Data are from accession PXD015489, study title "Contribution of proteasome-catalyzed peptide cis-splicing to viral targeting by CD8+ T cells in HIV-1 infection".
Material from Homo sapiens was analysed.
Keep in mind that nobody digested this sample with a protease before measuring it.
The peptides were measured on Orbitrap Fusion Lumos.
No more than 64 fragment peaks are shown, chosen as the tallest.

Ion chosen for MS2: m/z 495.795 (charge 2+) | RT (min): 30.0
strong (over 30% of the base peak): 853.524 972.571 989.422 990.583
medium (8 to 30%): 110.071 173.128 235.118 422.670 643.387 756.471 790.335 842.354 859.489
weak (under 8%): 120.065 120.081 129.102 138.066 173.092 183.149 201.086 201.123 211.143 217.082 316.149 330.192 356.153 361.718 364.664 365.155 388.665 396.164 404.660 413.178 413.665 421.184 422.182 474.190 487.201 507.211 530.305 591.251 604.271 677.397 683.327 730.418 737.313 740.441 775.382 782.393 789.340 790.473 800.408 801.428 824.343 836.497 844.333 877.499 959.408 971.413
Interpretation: HPLIRNQL
ID confidence: 0.99
Alternatives: -
PTMs: none
Elemental formula: C44H75N15O11
Bonds covered: 5 of 7
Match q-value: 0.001
From protein: FHF complex subunit HOOK-interacting protein 1A (FHIP1A, Q05DH4)
Protein positions: 300-307
Observed mass: 989.575 Da
Peaks accounted for: 110.071 = immonium H, 235.118 = b2, 330.192 = b3-18, 530.305 = y4, 643.387 = y5, 756.471 = y6, 836.497 = y7-17, 853.524 = y7, 859.489 = b7, 990.583 = prec